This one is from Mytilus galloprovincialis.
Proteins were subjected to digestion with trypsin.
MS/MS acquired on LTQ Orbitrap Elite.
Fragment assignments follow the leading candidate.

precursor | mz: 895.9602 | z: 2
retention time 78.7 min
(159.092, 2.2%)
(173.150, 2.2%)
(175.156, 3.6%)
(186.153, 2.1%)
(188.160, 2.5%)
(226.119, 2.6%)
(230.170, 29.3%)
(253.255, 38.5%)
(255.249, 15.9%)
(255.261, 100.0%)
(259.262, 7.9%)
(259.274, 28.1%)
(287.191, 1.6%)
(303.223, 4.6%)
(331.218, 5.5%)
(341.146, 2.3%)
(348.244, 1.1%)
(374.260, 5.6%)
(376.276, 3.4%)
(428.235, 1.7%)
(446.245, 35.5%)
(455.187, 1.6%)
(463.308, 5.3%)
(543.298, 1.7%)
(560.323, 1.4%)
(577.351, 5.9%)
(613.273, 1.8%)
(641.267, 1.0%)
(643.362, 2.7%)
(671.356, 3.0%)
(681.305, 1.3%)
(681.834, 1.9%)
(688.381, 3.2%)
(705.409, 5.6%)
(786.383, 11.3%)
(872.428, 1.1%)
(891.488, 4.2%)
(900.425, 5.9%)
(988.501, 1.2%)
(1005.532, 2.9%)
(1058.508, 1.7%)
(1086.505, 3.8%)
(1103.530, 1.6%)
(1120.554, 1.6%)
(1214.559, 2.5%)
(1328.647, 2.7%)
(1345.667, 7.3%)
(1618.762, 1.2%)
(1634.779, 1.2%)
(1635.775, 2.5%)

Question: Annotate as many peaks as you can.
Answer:
376.276 → y1
463.308 → y2
577.351 → y3
705.409 → y4
891.488 → y5
1005.532 → y6
1120.554 → y7
1345.667 → y9
331.218 → b1
446.245 → b2
543.298 → b3
671.356 → b4
786.383 → b5
900.425 → b6
1086.505 → b7
1214.559 → b8
560.323 → y3-NH3
688.381 → y4-NH3
988.501 → y6-NH3
1103.530 → y7-NH3
1328.647 → y9-NH3
428.235 → b2-H2O
303.223 → a1
643.362 → a4
872.428 → a6
1058.508 → a7
341.146 → internal-DPQ
455.187 → internal-PQDN
641.267 → internal-PQDNW
159.092 → immonium W
230.170 → cleaved tag

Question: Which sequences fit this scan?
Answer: [TMT6plex]-TDPQDNWQNSK[TMT6plex]
Chance of being right: 99%
Other candidates: none in contention